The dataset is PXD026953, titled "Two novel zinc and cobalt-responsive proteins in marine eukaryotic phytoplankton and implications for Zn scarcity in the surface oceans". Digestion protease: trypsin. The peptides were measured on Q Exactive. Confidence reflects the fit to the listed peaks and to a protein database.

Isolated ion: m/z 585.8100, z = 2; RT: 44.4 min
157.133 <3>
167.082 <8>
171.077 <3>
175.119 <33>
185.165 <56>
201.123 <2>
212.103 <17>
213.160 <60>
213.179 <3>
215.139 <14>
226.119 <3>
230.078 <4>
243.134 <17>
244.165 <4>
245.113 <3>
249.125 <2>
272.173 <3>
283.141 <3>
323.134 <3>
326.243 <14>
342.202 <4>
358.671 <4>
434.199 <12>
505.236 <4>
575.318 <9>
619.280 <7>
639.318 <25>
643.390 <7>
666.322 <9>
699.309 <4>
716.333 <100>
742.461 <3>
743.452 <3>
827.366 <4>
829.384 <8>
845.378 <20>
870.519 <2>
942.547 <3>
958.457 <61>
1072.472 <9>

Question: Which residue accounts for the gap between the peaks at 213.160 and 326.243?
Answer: Difference 113.083, in line with leucine or isoleucine (L/I) (residue mass 113.084).

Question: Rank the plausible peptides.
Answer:
- IVLEPNAGSDR, near certain, 99%

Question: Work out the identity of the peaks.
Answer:
- 175.119: y1
- 185.165: a2
- 212.103: int(PN)
- 213.160: b2
- 215.139: int(LE-CO)
- 243.134: int(LE)
- 283.141: int(PNA)
- 326.243: b3
- 342.202: int(VLE)
- 358.671: y7++
- 434.199: y4
- 505.236: y5
- 619.280: y6
- 699.309: y7-NH3
- 716.333: y7
- 827.366: y8-H2O
- 845.378: y8
- 958.457: y9

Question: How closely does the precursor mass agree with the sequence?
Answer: The theoretical m/z is 585.8093, which gives an error of +1.2 ppm.

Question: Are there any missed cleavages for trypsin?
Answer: None.

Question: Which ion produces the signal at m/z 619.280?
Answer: The annotation at m/z 619.280 is y6, which stands for the last 6 residues (NAGSDR), charge 1+.